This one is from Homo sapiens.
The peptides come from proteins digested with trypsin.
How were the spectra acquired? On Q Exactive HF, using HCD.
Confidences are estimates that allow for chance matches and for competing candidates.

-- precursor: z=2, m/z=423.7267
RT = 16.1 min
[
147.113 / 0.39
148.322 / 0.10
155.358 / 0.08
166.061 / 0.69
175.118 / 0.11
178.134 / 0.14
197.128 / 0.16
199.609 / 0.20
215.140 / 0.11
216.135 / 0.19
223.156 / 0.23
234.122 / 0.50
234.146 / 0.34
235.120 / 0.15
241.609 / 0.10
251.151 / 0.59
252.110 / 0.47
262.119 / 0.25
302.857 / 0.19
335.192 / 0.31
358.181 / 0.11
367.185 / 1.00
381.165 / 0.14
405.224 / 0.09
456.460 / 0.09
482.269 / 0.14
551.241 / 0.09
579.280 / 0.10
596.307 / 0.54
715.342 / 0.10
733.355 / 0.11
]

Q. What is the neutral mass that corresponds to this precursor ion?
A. The neutral mass is 845.439 Da, from (m/z − 1.00728) × 2.

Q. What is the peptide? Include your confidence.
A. IHNFTSK - 0.99

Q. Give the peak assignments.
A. 367.185 is y6^2, 251.151 is b2, 596.307 is y5, 252.110 is int. HN, 147.113 is y1, 234.146 is y2, 335.192 is y3, 262.119 is int. NF, 223.156 is a2, 216.135 is y2-18, 482.269 is y4, 358.181 is y6-18^2, 733.355 is y6, 715.342 is y6-18, 579.280 is y5-17

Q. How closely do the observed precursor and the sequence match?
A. Referenced to the computed m/z of 423.7271, the error is -0.8 ppm.

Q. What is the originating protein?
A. Activity-dependent neuroprotector homeobox protein (ADNP, Q9H2P0), residues 484 to 490.

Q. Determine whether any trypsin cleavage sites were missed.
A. Zero.